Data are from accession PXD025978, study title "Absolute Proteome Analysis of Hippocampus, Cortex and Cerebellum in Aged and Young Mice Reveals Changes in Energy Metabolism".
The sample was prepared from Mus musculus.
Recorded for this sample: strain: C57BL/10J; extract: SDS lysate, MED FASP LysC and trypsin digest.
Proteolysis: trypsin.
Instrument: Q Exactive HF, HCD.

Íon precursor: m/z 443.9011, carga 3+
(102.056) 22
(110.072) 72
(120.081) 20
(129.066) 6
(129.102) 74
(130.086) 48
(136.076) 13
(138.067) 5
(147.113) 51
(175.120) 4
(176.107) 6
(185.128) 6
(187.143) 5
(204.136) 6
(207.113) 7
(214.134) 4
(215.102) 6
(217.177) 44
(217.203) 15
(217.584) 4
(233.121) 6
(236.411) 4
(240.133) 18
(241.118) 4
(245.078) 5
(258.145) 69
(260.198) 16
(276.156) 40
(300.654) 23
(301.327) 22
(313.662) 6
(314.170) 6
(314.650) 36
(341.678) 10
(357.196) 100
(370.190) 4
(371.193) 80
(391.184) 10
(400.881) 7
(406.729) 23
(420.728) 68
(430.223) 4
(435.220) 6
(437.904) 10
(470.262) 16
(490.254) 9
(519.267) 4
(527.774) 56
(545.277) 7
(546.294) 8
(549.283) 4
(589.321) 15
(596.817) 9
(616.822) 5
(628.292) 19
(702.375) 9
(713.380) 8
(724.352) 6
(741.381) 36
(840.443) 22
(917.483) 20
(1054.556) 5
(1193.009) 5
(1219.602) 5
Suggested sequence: HGRNYIVVDEK
Chance of being right: 99%
PTMs: none | Molecular formula: C58H92N18O18 | Calculated monoisotopic mass: 1328.6837 Da | Precursor mass error: -1.7 ppm | Explained intensity: 65% | Backbone bonds with an ion: 8 of 10 | Protein match: Unconventional myosin-XVIIIa (Myo18a, Q9JMH9) | Location: 1132-1142 | Taxon: Mus musculus | Residues whose order the peaks leave open: G2-N4
Ions assigned: 147.113 -> y1, 276.156 -> y2, 391.184 -> y3, 490.254 -> y4, 589.321 -> y5, 596.817 -> y10^2, 233.121 -> b4^2, 628.292 -> b5, 314.650 -> b5^2, 741.381 -> b6, 371.193 -> b6^2, 840.443 -> b7, 420.728 -> b7^2, 470.262 -> b8^2, 1054.556 -> b9, 527.774 -> b9^2, 129.102 -> y1-H2O, 130.086 -> y1-NH3, 258.145 -> y2-H2O, 724.352 -> b6-NH3, 519.267 -> b9-NH3^2, 713.380 -> a6, 437.904 -> precursor-H2O^3, 215.102 -> VD internal, 245.078 -> DE internal, 314.170 -> VVD internal, 102.056 -> imm. E, 110.072 -> imm. H, 136.076 -> imm. Y